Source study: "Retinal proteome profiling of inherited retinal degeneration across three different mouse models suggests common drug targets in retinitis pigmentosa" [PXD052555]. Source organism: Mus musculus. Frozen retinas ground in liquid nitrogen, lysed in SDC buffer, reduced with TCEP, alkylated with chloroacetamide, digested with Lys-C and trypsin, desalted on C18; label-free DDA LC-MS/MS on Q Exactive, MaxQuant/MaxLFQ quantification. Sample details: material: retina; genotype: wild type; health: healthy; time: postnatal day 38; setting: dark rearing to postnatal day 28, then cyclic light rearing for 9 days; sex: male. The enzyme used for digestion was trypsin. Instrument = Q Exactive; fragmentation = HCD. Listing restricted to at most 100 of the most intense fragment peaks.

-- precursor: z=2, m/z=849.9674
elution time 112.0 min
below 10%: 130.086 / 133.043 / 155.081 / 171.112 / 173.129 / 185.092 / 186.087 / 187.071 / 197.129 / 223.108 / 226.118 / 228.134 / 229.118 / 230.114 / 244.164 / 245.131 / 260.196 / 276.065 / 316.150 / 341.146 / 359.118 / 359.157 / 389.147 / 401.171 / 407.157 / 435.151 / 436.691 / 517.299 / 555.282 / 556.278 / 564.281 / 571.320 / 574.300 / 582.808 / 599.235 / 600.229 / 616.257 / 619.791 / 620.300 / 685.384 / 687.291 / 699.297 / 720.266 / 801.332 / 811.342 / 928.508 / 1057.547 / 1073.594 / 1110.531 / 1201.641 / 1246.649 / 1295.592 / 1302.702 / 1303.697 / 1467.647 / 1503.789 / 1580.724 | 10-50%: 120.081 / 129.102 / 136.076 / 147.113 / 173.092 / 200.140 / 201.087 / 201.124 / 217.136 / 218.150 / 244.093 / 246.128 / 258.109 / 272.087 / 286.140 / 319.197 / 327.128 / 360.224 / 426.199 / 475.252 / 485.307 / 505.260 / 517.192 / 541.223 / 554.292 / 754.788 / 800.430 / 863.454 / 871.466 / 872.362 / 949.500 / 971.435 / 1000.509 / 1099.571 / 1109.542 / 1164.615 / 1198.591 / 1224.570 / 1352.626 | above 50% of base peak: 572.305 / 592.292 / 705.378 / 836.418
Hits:
* VPSLTQTVENIGAELK, 0.90
Share of listed intensity explained: 10% | From protein: Proton-coupled zinc antiporter SLC30A9, mitochondrial (Slc30a9, Q5IRJ6) | Residues: 84-99 | Residues the ladder does not order: S3-L4, T7-I11, G12-E14
Annotated peaks: 147.11 -> y1 | 260.20 -> y2 | 517.30 -> y5 | 1073.59 -> y10 | 1201.64 -> y11 | 1302.70 -> y12 | 800.43 -> y15^2+ | 197.13 -> b2 | 129.10 -> y1-H2O | 130.09 -> y1-NH3 | 1164.62 -> b11-H2O | 1303.70 -> y12 isotope